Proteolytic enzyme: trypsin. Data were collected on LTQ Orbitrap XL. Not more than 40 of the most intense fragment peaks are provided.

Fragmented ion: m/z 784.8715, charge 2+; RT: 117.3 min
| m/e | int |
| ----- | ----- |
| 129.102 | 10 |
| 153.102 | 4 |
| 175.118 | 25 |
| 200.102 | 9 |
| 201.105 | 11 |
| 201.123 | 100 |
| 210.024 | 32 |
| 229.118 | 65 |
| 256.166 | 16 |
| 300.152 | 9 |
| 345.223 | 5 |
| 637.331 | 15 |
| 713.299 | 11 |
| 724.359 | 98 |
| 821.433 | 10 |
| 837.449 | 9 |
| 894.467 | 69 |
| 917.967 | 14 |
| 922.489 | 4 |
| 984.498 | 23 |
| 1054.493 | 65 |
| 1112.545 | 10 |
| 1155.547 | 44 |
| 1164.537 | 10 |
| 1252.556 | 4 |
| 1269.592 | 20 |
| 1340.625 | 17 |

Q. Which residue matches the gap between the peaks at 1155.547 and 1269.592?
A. Delta = 114.045; match: asparagine (N) (residue mass 114.043).

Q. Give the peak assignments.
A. {"y1": 175.12, "a2": 201.12, "b2": 229.12, "b3": 300.15, "y3": 345.22, "y5": 637.33, "y6": 724.36, "y7": 837.45, "y8": 894.47, "y9": 1054.49, "y10": 1155.55, "y11-NH3": 1252.56, "y11": 1269.59, "y12": 1340.63}

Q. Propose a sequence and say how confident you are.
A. DIANTC(+57.02)GISYEAVR - secure, 99%

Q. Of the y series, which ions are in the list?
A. y1, y3, y5, y6, y7, y8, y9, y10, y11 and y12.

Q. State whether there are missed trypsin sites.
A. No site was missed.

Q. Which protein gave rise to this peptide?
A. Transcriptional regulator, Cro/CI family (PP_1549, Q88MM2), residues 26 to 39.